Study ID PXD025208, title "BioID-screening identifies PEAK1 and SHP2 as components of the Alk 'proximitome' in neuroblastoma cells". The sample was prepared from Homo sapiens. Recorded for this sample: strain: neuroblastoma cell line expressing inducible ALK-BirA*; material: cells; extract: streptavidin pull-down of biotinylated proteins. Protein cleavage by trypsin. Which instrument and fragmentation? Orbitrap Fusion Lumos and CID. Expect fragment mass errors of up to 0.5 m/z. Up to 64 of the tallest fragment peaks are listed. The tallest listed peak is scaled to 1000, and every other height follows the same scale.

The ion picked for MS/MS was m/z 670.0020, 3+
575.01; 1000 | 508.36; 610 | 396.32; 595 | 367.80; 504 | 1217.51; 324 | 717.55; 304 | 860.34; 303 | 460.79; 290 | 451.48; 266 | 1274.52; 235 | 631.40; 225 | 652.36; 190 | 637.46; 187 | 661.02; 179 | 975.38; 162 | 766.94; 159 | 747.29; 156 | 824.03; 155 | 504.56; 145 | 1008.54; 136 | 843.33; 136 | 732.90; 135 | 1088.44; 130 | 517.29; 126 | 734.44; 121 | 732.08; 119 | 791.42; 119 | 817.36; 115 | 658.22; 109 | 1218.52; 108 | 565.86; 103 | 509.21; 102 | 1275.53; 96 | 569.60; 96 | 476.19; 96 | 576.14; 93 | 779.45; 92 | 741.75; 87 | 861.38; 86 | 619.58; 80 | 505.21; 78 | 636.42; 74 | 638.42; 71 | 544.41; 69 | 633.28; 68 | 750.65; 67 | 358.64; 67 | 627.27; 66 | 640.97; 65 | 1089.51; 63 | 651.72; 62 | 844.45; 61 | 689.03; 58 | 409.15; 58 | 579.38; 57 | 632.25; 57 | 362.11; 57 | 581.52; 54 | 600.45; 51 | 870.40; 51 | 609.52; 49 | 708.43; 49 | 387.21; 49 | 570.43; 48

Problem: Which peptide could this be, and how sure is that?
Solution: M[Oxidation]DVNVGDIDIEGPEGK[TMTpro] 99%

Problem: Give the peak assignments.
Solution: 508.36 is y2; 637.46 is y3; 734.44 is y4; 367.80 is y4^2+; 791.42 is y5; 396.32 is y5^2+; 460.79 is y6^2+; 517.29 is y7^2+; 575.01 is y8^2+; 631.40 is y9^2+; 689.03 is y10^2+; 717.55 is y11^2+; 766.94 is y12^2+; 824.03 is y13^2+; 362.11 is b3; 476.19 is b4; 632.25 is b6; 747.29 is b7; 860.34 is b8; 975.38 is b9; 1088.44 is b10; 1217.51 is b11; 1274.52 is b12; 779.45 is b15^2+; 565.86 is y8-18^2+; 708.43 is y11-18^2+; 843.33 is b8-17; 600.45 is b11-18^2+; 509.21 is y2 M+1; 638.42 is y3 M+1; 844.45 is b8-17 M+1; 861.38 is b8 M+1; 1089.51 is b10 M+1; 1218.52 is b11 M+1; 1275.53 is b12 M+1

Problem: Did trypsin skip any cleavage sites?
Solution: None were missed.

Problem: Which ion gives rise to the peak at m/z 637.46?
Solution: Assignment for m/z 637.46: y3, i.e. the last 3 residues (EGK), charge 1+.